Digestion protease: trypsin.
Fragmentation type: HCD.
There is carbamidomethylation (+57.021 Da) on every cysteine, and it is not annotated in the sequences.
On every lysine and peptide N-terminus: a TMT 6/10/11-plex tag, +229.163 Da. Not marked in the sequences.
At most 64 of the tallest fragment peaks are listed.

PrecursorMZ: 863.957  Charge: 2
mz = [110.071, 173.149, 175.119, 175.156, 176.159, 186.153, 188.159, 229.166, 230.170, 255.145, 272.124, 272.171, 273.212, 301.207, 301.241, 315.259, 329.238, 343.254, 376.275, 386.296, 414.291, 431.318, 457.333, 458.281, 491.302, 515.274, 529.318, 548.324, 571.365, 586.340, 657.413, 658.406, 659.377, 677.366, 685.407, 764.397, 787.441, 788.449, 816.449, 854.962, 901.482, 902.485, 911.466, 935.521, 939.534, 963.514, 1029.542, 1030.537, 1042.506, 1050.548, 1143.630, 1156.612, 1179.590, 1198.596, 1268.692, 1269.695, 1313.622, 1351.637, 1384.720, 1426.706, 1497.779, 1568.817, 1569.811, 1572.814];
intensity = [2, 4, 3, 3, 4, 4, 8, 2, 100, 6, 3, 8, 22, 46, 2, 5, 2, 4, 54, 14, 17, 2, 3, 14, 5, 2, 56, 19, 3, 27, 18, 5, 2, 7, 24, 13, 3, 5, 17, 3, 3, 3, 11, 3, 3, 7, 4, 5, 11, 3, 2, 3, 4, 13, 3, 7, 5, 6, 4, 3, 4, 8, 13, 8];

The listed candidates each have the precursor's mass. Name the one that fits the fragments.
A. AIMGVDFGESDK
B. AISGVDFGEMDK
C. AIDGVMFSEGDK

Option: C; peptide: AIDGVMFSEGDK.

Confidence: 99%
Annotation:
376.275: y1
491.302: y2
548.324: y3
677.366: y4
764.397: y5
911.466: y6
1042.506: y7
1198.596: y9
1313.622: y10
1426.706: y11
301.207: b1
414.291: b2
529.318: b3
586.340: b4
685.407: b5
816.449: b6
963.514: b7
1050.548: b8
1179.590: b9
1351.637: b11
273.212: a1
386.296: a2
657.413: a5
788.449: a6
935.521: a7
272.124: int DGV
230.170: intact tag
Looks chimeric with: LDLSENQIQAIPR (2+, m/z 863.48): y1 175.119, y2 272.171, b2 458.281, b3 571.365, b5 787.441, b6 901.482, y8 939.534, b7 1029.542, y11 1268.692